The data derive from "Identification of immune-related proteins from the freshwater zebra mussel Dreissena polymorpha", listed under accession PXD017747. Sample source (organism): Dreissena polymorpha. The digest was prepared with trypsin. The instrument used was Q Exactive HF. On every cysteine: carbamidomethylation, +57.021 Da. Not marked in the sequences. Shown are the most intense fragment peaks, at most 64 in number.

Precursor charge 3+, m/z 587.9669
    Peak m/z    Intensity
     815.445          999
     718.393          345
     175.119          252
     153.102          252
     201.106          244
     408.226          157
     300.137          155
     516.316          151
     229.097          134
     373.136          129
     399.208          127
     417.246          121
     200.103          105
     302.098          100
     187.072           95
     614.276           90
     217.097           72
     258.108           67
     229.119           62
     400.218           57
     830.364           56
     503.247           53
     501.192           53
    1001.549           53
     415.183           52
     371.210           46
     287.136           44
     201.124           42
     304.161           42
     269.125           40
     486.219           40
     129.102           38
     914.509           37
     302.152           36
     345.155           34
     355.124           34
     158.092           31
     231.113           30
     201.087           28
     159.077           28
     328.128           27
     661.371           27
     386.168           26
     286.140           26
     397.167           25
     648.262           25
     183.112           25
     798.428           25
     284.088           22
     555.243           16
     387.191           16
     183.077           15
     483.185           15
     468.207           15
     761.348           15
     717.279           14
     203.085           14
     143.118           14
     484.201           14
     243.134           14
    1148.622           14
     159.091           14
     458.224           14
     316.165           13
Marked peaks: y1 (175.119), y2 (304.161), y3 (417.246), y4 (516.316), y6 (718.393), y7 (815.445), y7++ (408.226), y8 (914.509), y9 (1001.549), y10 (1148.622), b2 (229.119), b3 (286.140), b4 (415.183), b5 (486.219), b6 (614.276), b7 (761.348), y1-NH3 (158.092), y2-NH3 (287.136), y3-NH3 (400.218), b4-H2O (397.167), b5-H2O (468.207), b8-H2O (830.364), a2 (201.124), a4 (387.191), a5 (458.224), int. GE-CO (159.077), int. EA-H2O (183.077), int. GE (187.072), int. AQ (200.103), int. EA (201.087), int. MA (203.085), int. IE (243.134), int. GEA (258.108), int. DGE-H2O (284.088), int. PMA (300.137), int. DGE (302.098), int. MAV (302.152), int. DGEA (373.136), int. GEAQ (386.168), int. VPMA (399.208)
Proposed peptides:
#1 IDGEAQFSVPMAVIER (prob. 99%)
Molecular formula: C77H124N20O25S
Calculated monoisotopic mass: 1760.8767 Da
Intensity explained: 75%
Backbone bonds with an ion: 13 of 15
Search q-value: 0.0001
Protein's organism: Dreissena polymorpha
Observed mass: 1760.879 Da
Order not fixed by the main ion series: I1-D2, M11-A12